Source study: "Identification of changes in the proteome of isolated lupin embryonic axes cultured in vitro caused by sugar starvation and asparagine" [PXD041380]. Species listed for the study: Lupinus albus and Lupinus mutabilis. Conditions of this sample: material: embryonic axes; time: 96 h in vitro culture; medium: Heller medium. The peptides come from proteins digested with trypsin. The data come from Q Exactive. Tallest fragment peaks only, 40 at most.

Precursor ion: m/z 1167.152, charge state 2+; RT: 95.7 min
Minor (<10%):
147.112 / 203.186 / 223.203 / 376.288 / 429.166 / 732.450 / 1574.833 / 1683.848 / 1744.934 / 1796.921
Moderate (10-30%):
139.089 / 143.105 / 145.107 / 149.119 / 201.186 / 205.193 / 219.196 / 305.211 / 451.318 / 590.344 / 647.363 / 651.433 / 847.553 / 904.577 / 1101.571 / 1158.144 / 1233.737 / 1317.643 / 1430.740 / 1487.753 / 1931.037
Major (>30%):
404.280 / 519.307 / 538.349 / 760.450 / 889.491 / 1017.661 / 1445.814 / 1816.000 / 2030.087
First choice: [iTRAQ8plex]-VNAGIEPDTDLGPVISK[iTRAQ8plex]
Est. probability: 0.90
Molecular formula: C89[13C]14H173N25[15N]2O33
Calculated mass: 2332.3099 Da
Explained intensity: 38%
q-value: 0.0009
Observed mass: 2332.289 Da
Interpreted peaks: cleaved tag (305.211), a1 (376.288), b1 (404.280), y1 (451.318), y2 (538.349), y3 (651.433), y5 (847.553), y6 (904.577), y7 (1017.661), y9 (1233.737), y11 (1445.814), y15 (1816.000)